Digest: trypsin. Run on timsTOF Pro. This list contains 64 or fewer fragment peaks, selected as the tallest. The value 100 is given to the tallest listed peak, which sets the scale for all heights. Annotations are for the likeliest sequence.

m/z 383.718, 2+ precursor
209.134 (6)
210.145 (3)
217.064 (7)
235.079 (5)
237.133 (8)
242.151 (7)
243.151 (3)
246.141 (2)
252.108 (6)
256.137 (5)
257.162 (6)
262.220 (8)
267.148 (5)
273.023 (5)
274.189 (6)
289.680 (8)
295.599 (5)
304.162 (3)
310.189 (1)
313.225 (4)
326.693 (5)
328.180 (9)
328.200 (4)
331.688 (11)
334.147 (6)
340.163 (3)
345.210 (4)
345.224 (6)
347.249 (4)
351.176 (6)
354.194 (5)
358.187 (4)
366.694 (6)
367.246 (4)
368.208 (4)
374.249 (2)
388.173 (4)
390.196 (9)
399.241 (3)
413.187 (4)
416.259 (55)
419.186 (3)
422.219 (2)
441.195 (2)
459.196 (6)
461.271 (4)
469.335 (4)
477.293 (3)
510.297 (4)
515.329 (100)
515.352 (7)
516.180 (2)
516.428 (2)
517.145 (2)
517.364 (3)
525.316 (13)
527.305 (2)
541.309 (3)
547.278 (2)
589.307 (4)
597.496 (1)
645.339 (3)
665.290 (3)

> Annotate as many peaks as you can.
{"274.189": "y2+", "345.224": "y3+", "416.259": "y4+", "515.329": "y5+", "326.693": "y6++", "252.108": "b2+", "351.176": "b3+", "422.219": "b4+", "257.162": "y2-NH3+", "328.200": "y3-NH3+", "235.079": "b2-NH3+", "334.147": "b3-NH3+", "237.133": "int HV", "242.151": "int VAA"}

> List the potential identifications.
NHVAAVR (high)

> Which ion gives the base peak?
You are looking at y5+ at m/z 515.329, which corresponds to the last 5 residues (VAAVR), charge 1+.

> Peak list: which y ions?
y2, y3, y4, y5 and y6.

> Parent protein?
Sensor protein DivL (divL, Q9RQQ9), residues 578 to 584.